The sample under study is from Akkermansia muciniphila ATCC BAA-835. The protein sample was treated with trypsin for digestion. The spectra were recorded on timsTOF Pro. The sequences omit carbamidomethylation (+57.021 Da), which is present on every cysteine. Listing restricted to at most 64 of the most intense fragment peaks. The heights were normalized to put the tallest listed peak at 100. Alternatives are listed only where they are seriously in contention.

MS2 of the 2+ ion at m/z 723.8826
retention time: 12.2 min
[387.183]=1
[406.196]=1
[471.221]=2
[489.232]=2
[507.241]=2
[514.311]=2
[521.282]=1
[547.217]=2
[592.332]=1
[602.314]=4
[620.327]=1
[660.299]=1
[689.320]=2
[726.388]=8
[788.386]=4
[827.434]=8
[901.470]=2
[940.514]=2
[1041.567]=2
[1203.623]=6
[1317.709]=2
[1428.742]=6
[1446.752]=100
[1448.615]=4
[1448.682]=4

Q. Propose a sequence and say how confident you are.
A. ELYTITPDKNPR - 99%

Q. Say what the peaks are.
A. b3 at 406.196; b4-H2O at 489.232; b4 at 507.241; y4 at 514.311; y9 2+ at 521.282; a5 at 592.332; b5-H2O at 602.314; b5 at 620.327; y6 at 726.388; y7 at 827.434; y8 at 940.514; y9 at 1041.567; y11 at 1317.709; p at 1446.752
Probably mixed in: LSDACIVTSDNPR, charge 2, m/z 724.34; its peaks: b4 at 387.183; b5 at 547.217; b6 at 660.299; y6 at 689.320; y7 at 788.386; y8 at 901.470